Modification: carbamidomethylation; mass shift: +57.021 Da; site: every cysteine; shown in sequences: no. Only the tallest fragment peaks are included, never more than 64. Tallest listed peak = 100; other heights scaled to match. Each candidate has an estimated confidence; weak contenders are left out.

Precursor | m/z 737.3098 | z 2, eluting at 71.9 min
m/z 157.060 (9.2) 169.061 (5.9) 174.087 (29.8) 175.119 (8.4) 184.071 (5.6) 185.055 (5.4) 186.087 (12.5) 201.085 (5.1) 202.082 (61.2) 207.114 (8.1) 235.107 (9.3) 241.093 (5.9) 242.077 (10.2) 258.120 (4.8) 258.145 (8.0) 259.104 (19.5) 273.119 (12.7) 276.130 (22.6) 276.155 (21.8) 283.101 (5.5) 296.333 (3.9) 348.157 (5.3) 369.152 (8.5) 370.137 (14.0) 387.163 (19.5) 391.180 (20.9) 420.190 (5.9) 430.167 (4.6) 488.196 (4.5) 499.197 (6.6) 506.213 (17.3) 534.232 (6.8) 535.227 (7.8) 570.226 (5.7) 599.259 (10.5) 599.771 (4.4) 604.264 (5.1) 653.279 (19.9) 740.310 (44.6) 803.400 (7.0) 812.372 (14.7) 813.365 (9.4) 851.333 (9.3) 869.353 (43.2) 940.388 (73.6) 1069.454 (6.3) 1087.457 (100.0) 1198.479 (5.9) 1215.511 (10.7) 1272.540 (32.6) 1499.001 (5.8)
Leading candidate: NSGQFAESFDDEK
P(correct): 0.99
Calculated monoisotopic mass: 1472.6056 Da | Mass error: -0.4 ppm | Matched intensity: 84% | Bonds covered: 10 of 12 | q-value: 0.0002 | Protein: Hydrogenase small subunit (mbhS2, O67095) | Organism: Aquifex aeolicus | Neutral mass: 1472.605 Da | Order taken from the database: N1-S2, E12-K13
Peak assignments: y9 1087.457; y8 940.388; b2 202.082; y6 740.310; y7 869.353; y11 1272.540; a2 174.087; y2 276.155; y3 391.180; y5 653.279; b4 387.163; b3 259.104; y4 506.213; b4-NH3 370.137; internal SGQ 273.119; internal GQ 186.087; y10 1215.511; y10-H2O++ 599.259; b3-NH3 242.077; internal SF 235.107; y7-H2O 851.333; b4-H2O 369.152; internal SF-CO 207.114; y2-H2O 258.145; y9-H2O++ 535.227; b5 534.232; y9-H2O 1069.454; b3-H2O 241.093; internal SGQF 420.190; b2-H2O 184.071; b2-NH3 185.055; internal FAE 348.157; internal AE 201.085; y4-H2O 488.196

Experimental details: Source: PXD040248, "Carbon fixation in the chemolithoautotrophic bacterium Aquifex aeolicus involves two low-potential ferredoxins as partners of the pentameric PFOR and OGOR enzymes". The biological material was derived from Aquifex aeolicus. For digestion, trypsin was used. Setup: Q Exactive, HCD.